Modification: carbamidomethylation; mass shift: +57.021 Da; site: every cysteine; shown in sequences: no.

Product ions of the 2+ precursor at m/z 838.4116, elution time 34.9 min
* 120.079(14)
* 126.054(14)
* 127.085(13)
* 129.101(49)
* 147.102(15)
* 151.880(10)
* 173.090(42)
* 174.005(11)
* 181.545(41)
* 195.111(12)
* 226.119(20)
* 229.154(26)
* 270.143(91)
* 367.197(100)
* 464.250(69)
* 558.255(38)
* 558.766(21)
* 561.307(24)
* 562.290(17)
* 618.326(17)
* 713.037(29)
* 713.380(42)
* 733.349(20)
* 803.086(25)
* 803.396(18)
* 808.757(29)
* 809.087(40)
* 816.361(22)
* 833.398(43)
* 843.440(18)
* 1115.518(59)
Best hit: GPPPQGGNQPQGPPPPPG
Posterior probability: 90%
Also possible: none
PTMs: none; Elemental formula: C74H110N22O23; Calculated monoisotopic mass: 1674.8114 Da; Share of listed intensity explained: 54%; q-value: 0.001; Precursor neutral mass: 1674.809 Da; Order not fixed by the main ion series: G1-Q9, P10-Q11, P17-G18
Fragment matches:
a2: 127.085
y2: 173.090
int(PP): 195.111
int(PQ): 226.119
y3: 270.143
y4: 367.197
y5: 464.250
y6: 561.307
y7: 618.326
b9-NH3: 816.361
b9: 833.398
y9: 843.440
b12: 1115.518

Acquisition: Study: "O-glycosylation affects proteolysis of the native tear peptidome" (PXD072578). In terms of species, the sample is from Homo sapiens. No protease was added before measurement. Data were collected with HCD fragmentation on Orbitrap Eclipse.